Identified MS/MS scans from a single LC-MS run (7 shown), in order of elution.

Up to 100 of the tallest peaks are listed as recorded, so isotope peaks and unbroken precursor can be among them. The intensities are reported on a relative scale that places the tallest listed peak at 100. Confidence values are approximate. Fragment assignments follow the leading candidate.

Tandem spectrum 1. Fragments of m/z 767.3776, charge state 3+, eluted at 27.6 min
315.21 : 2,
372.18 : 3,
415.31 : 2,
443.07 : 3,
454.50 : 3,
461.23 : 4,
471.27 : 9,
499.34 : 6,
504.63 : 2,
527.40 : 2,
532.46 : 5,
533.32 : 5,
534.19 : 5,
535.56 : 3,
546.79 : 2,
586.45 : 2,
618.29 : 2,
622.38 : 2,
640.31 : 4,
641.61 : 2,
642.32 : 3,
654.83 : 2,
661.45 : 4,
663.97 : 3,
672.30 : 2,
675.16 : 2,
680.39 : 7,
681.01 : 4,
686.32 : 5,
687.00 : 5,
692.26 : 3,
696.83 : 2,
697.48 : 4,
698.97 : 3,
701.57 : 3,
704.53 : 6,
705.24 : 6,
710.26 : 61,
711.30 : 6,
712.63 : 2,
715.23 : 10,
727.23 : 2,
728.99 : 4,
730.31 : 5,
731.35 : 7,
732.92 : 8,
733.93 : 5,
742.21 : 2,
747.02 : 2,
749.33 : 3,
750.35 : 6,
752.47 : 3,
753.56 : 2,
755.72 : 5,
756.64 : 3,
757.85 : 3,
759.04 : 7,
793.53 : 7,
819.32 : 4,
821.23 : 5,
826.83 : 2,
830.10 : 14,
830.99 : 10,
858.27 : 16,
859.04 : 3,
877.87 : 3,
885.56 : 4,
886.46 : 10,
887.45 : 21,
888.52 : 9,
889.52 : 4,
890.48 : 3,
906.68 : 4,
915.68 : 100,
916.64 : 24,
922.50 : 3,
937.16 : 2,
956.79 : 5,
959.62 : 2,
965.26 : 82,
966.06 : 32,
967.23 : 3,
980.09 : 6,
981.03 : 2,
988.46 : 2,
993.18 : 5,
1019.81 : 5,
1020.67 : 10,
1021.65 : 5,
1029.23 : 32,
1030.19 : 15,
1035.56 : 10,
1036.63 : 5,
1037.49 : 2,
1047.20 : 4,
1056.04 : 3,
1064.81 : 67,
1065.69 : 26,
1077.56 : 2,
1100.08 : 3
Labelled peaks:
- 372.18: b4
- 471.27: b5
- 710.26: y19+++
- 715.23: b7
- 858.27: y15++
- 915.68: y16++
- 965.26: y17++
- 1029.23: y18++
- 1064.81: y19++
Candidate: TAAQVDEEMQQNAATHTLTLK (confidence 99%)
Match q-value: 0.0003

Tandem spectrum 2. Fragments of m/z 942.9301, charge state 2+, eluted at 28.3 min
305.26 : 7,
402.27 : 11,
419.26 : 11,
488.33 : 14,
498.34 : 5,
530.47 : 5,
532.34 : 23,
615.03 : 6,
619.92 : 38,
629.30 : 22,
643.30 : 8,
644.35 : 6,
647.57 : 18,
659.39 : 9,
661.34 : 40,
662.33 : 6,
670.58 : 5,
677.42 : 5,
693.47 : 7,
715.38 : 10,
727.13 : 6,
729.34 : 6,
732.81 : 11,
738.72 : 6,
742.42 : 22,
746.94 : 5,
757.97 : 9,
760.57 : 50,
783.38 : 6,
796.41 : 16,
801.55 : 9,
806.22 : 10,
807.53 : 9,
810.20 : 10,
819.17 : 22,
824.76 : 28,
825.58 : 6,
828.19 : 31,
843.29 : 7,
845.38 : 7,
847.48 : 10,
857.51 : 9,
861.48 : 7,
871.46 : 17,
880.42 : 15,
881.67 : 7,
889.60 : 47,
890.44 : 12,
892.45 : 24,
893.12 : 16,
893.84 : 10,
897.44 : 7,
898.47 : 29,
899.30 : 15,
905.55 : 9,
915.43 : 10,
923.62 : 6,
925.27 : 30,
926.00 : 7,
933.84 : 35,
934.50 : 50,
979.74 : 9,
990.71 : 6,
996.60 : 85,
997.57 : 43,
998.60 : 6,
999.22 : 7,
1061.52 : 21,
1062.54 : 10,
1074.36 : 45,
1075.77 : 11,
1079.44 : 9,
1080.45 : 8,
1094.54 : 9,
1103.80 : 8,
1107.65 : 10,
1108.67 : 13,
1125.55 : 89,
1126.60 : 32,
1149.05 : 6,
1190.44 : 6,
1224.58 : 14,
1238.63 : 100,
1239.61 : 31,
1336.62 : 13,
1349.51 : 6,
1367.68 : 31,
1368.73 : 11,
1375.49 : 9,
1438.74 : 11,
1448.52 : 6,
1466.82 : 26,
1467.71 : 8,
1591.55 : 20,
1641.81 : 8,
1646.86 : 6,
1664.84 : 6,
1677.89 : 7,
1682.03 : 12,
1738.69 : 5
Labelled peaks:
- 305.26: y3
- 402.27: y4-NH3
- 419.26: y4
- 532.34: y5
- 619.92: y11++
- 629.30: b6-H2O
- 647.57: b6
- 661.34: y6
- 662.33: y6 M+1
- 742.42: b7-H2O
- 760.57: b7
- 807.53: y7-NH3
- 828.19: y15++
- 861.48: a8
- 871.46: b8-H2O
- 889.60: b8
- 890.44: b8 M+1
- 933.84: precursor-H2O++
- 996.60: y9
- 997.57: y9 M+1
- 1061.52: b10
- 1062.54: b10 M+1
- 1107.65: y10-H2O
- 1125.55: y10
- 1126.60: y10 M+1
- 1224.58: b11
- 1238.63: y11
- 1239.61: y11 M+1
- 1367.68: y12
- 1368.73: y12 M+1
- 1438.74: y13
- 1466.82: b13
- 1467.71: b13 M+1
- 1664.84: b15-NH3
- 1682.03: b15
- 1738.69: b16
Candidate: VMTDAEIEGDYELNTGK (confidence 99%)
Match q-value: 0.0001
Species: Eubacterium limosum

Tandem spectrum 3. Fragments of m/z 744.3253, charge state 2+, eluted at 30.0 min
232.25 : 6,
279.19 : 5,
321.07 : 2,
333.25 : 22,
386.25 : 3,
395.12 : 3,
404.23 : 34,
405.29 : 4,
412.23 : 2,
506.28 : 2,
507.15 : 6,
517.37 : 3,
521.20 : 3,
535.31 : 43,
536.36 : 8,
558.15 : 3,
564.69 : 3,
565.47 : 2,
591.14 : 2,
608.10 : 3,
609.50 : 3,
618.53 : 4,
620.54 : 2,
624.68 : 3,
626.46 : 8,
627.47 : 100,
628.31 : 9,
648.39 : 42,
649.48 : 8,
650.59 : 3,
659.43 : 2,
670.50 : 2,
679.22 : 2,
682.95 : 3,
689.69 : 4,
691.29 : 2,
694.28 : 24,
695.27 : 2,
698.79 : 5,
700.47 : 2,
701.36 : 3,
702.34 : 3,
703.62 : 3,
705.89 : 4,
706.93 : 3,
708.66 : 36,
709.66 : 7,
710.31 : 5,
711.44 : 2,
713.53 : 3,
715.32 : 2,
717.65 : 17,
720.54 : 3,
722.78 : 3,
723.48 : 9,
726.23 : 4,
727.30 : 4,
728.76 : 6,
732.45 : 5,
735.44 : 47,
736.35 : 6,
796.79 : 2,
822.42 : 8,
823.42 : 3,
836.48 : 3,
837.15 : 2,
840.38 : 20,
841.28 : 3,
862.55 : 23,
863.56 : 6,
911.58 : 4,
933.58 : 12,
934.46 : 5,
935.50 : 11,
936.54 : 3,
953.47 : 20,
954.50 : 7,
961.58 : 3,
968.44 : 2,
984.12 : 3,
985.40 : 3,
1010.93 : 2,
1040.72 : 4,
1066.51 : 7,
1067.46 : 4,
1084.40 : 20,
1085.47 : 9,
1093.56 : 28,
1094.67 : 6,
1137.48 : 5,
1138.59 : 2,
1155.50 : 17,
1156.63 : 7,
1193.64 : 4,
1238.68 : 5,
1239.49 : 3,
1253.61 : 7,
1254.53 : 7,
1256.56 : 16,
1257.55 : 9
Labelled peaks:
- 232.25: y2
- 333.25: y3
- 386.25: y4-H2O
- 395.12: b3
- 404.23: y4
- 405.29: y4 M+1
- 517.37: y5-H2O
- 535.31: y5
- 536.36: y5 M+1
- 627.47: y11++
- 648.39: y6
- 649.48: y6 M+1
- 735.44: precursor-H2O++
- 822.42: b7-H2O
- 823.42: b7-H2O M+1
- 840.38: b7
- 841.28: b7 M+1
- 862.55: y8
- 863.56: y8 M+1
- 933.58: y9
- 934.46: y9 M+1
- 935.50: b8-H2O
- 936.54: b8-H2O M+1
- 953.47: b8
- 954.50: b8 M+1
- 1066.51: b9-H2O
- 1067.46: b9-H2O M+1
- 1084.40: b9
- 1085.47: b9 M+1
- 1093.56: y10
- 1094.67: y10 M+1
- 1137.48: b10-H2O
- 1138.59: b10-H2O M+1
- 1155.50: b10
- 1156.63: b10 M+1
- 1253.61: y11
- 1254.53: y11 M+1
- 1256.56: b11
- 1257.55: b11 M+1
Candidate: SFC(cam)C(cam)ADVLMATGR (confidence 99%)
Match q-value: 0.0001

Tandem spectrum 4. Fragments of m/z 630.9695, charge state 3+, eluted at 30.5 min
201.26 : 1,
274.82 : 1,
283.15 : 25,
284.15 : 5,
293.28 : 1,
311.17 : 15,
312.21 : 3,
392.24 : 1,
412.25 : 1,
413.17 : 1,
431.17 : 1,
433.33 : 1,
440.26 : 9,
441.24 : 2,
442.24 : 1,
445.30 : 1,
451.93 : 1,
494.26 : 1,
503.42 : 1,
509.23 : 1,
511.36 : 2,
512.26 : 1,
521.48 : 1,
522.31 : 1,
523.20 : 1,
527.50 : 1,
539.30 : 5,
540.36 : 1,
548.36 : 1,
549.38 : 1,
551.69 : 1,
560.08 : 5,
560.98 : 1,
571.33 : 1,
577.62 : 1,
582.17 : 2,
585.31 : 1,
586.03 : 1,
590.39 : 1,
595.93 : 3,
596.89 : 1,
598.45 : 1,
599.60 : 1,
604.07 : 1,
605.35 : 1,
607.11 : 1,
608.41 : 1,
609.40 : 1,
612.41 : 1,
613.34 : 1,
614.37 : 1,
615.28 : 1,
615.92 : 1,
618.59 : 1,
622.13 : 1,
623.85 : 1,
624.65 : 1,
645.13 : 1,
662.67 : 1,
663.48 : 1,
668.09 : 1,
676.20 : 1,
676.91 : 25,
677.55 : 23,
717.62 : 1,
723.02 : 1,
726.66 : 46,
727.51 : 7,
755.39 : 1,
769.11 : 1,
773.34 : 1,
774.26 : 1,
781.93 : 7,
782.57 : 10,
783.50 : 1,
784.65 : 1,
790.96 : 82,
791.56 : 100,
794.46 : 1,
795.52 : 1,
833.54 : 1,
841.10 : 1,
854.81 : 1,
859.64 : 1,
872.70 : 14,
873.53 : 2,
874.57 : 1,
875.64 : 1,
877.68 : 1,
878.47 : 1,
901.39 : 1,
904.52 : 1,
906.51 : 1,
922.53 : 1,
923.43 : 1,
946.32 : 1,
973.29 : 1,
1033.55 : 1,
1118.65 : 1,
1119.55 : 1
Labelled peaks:
- 283.15: a2
- 311.17: b2
- 440.26: b3
- 441.24: b3 M+1
- 539.30: b4
- 540.36: b4 M+1
- 560.08: y10++
- 676.91: y12++
- 726.66: y13++
- 781.93: y14-H2O++
- 790.96: y14++
- 872.70: y15++
Candidate: FYEVSFPVQMDDGTKK (confidence 90%)
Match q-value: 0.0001

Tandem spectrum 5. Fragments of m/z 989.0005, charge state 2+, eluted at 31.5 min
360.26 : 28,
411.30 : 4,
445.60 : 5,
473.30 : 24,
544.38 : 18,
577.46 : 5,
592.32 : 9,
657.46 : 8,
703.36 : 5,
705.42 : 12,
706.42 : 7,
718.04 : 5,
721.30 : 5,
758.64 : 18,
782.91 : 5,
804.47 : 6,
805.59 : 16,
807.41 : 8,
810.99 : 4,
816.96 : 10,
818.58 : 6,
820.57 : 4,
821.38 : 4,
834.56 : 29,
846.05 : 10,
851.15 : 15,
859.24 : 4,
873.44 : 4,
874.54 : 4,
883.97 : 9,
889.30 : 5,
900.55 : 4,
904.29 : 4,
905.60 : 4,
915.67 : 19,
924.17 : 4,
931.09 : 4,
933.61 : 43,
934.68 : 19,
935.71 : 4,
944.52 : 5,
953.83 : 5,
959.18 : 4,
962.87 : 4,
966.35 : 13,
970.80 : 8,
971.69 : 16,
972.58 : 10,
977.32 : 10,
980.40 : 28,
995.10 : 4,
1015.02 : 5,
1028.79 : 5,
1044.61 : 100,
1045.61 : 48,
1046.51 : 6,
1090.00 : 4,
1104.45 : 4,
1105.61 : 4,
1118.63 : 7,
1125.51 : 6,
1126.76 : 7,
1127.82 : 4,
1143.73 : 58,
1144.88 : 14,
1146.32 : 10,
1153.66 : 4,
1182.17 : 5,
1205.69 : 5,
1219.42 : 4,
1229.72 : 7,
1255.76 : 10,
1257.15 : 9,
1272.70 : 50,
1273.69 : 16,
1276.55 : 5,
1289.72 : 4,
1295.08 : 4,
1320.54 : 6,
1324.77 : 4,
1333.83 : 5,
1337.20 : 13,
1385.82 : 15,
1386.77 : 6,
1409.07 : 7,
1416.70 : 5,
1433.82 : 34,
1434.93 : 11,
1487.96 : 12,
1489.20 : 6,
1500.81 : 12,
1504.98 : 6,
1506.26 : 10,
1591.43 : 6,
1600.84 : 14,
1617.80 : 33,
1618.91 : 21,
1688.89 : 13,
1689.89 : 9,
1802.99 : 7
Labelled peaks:
- 360.26: y3
- 473.30: y4
- 544.38: y5
- 592.32: b5
- 657.46: y6
- 705.42: b6
- 706.42: b6 M+1
- 758.64: y7
- 834.56: b7
- 851.15: y16++
- 873.44: y8
- 905.60: a8
- 915.67: b8-H2O
- 933.61: b8
- 934.68: b8 M+1
- 980.40: precursor-H2O++
- 1044.61: y10
- 1045.61: y10 M+1
- 1104.45: b10
- 1105.61: b10 M+1
- 1126.76: y11-NH3
- 1127.82: y11-NH3 M+1
- 1143.73: y11
- 1144.88: y11 M+1
- 1219.42: b11
- 1255.76: y12-NH3
- 1272.70: y12
- 1273.69: y12 M+1
- 1320.54: b12
- 1385.82: y13
- 1386.77: y13 M+1
- 1416.70: b13-NH3
- 1433.82: b13
- 1434.93: b13 M+1
- 1500.81: y14
- 1504.98: b14
- 1600.84: b15-NH3
- 1617.80: b15
- 1618.91: b15 M+1
- 1688.89: b16
- 1689.89: b16 M+1
- 1802.99: b17
Candidate: IYAEDIEVGNDTLALANR (confidence 99%)
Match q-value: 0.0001

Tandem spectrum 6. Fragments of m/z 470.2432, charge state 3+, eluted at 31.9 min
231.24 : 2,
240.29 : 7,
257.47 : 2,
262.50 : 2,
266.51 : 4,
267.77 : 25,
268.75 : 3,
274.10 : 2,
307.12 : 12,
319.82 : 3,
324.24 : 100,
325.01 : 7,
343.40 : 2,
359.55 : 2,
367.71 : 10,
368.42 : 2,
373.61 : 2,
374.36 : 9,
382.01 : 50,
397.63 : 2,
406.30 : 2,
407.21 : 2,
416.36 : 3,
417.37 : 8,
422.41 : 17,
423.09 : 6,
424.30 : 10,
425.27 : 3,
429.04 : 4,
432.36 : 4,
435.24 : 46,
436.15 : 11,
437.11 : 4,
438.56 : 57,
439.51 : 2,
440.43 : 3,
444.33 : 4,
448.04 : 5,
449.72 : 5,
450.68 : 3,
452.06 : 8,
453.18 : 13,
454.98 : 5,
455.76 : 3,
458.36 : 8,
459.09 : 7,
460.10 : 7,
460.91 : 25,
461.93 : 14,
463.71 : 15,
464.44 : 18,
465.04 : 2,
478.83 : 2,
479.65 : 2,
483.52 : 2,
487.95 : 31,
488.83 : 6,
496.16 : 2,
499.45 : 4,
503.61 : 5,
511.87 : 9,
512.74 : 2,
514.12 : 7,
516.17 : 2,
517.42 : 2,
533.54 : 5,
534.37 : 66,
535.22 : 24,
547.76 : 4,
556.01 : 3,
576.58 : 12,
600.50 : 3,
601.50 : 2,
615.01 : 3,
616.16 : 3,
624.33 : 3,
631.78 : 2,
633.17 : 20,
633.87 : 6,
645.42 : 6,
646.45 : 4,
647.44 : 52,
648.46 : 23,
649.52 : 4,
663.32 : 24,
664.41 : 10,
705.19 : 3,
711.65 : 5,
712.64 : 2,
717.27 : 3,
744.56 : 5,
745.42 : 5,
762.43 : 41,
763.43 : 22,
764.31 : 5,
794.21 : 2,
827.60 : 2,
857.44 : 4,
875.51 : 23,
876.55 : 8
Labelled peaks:
- 267.77: y4++
- 307.12: y2
- 324.24: y5++
- 382.01: b7++
- 435.24: y3
- 436.15: y3 M+1
- 438.56: b8++
- 464.44: precursor-H2O+++
- 487.95: b9++
- 511.87: y8++
- 534.37: y4
- 535.22: y4 M+1
- 576.58: y9++
- 633.17: y10++
- 647.44: y5
- 648.46: y5 M+1
- 663.32: b6
- 664.41: b6 M+1
- 762.43: b7
- 763.43: b7 M+1
- 875.51: b8
Candidate: GSLEEFVLVQC(cam)K (confidence 99%)
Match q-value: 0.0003
Species: Eubacterium limosum

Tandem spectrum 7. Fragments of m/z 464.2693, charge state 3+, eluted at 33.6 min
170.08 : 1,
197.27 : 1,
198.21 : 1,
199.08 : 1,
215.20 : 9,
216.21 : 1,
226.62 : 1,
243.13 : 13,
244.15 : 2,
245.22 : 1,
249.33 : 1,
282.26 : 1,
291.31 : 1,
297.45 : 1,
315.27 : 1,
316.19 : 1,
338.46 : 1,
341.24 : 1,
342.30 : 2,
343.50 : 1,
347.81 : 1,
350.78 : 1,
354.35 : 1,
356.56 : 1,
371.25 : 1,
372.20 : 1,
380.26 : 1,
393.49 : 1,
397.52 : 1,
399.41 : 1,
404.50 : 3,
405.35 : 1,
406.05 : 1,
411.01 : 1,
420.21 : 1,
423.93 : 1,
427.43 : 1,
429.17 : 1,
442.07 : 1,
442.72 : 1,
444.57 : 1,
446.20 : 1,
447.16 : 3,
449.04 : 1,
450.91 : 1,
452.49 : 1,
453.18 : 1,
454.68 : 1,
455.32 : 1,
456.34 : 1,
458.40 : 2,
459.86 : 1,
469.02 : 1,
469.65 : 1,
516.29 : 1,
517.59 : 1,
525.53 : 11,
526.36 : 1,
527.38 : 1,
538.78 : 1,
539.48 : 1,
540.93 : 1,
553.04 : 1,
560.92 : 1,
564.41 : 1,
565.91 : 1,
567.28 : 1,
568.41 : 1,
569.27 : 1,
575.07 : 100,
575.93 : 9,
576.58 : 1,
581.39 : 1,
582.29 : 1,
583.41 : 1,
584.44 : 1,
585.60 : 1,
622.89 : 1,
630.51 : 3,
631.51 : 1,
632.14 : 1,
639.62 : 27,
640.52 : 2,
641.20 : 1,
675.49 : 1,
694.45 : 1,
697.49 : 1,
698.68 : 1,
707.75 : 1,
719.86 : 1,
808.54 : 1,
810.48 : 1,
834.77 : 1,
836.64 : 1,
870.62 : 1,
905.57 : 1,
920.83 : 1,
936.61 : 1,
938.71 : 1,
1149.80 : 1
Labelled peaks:
- 215.20: a2
- 243.13: b2
- 404.50: y7++
- 458.40: precursor-H2O+++
- 525.53: y9++
- 575.07: y10++
- 630.51: y11-H2O++
- 639.62: y11++
Candidate: IEVLELLEHAPK (confidence 90%)
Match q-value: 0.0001

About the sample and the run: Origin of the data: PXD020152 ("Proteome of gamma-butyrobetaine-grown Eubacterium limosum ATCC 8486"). Sample source (organism): Eubacterium limosum. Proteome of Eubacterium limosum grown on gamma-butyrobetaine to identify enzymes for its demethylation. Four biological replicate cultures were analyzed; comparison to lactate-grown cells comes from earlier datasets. Sample details: strain: ATCC 8486; genome: CP019962.1; material: cells; treatment: gamma-butyrobetaine as growth substrate; dose: 50 mM; medium: defined anaerobic low salt medium. Digestion enzyme: trypsin. Measurements were performed with Orbitrap Fusion as the instrument. Fragment m/z values are accurate only to about 0.5.